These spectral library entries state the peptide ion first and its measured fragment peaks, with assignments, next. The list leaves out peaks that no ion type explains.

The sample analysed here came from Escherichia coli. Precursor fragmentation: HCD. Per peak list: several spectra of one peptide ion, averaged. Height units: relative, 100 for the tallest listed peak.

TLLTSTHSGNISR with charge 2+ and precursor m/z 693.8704
110.072; 13.7 "imm(H)"
175.119; 21.1 "y1"
187.144; 100.0 "a2"
215.139; 94.8 "b2"
328.223; 17.7 "b3"
429.271; 5.3 "b4"
546.299; 11.9 "y5"
633.331; 31.8 "y6"
770.390; 29.4 "y7"
871.436; 18.4 "y8"
958.468; 35.8 "y9"
1059.517; 45.8 "y10"
1172.604; 22.2 "y11"
Posterior probability: 99%